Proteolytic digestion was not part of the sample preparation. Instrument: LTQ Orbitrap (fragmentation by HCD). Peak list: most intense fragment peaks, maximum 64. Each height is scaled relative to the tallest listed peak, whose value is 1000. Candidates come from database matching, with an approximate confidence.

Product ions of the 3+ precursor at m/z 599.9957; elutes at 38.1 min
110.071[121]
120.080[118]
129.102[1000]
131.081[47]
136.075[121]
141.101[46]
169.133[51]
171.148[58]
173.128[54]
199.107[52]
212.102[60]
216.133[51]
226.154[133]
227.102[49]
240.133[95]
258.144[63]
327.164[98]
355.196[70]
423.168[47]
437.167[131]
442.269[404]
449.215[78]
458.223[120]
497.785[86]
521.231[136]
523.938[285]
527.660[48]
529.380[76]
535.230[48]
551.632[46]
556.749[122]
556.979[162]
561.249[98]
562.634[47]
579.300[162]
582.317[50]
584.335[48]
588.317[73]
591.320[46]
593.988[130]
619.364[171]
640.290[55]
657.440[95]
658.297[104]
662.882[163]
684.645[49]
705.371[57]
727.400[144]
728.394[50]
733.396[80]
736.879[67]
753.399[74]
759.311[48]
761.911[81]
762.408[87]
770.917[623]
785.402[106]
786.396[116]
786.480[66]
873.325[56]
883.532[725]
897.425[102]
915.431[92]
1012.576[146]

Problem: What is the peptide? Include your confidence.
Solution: (+42.01)-SKSESPKEPEQLRKL (confidence 0.99)

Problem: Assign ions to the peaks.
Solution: 529.380 y4+, 657.440 y5+, 786.480 y6+, 883.532 y7+, 442.269 y7++, 1012.576 y8+, 619.364 y10++, 662.882 y11++, 727.400 y12++, 770.917 y13++, 556.979 y14+++, 258.144 b2+, 561.249 b5+, 658.297 b6+, 786.396 b7+, 915.431 b8+, 458.223 b8++, 497.785 y8-H2O++, 761.911 y13-H2O++, 762.408 y13-NH3++, 240.133 b2-H2O+, 327.164 b3-H2O+, 640.290 b6-H2O+, 897.425 b8-H2O+, 449.215 b8-H2O++, 593.988 p-H2O+++, 199.107 EP-CO internal, 216.133 KS internal, 226.154 PK internal, 227.102 EP internal, 355.196 PKE internal